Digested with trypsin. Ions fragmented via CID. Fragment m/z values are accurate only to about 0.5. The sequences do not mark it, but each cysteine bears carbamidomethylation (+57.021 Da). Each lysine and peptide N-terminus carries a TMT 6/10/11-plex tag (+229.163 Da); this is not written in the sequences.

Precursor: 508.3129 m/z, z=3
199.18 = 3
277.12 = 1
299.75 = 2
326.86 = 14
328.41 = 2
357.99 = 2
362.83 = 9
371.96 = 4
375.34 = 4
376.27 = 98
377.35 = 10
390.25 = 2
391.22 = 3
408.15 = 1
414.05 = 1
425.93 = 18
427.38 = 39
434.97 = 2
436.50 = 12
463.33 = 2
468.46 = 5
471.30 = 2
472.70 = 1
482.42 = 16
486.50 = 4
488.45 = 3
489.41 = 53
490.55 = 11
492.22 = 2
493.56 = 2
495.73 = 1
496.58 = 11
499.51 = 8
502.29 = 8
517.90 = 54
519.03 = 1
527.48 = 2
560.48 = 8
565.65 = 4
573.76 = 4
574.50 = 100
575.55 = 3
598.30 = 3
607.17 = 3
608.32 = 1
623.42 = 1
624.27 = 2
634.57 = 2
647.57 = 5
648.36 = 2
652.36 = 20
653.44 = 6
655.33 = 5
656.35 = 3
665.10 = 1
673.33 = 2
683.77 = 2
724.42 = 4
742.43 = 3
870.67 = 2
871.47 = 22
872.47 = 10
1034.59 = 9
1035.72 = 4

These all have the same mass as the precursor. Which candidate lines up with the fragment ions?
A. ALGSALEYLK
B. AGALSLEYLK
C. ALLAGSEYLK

It's C: ALLAGSEYLK.

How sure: confident
Labelled peaks: 376.27 y1, 489.41 y2, 652.36 y3, 326.86 y3^2, 391.22 y4^2, 527.48 b3, 598.30 b4, 655.33 b5, 328.41 b5^2, 742.43 b6, 371.96 b6^2, 871.47 b7, 436.50 b7^2, 1034.59 b8, 517.90 b8^2, 574.50 b9^2, 425.93 y5-18^2, 724.42 b6-18, 362.83 b6-18^2, 427.38 b7-18^2, 377.35 y1 13C, 490.55 y2 13C, 653.44 y3 13C, 656.35 b5 13C, 872.47 b7 13C, 1035.72 b8 13C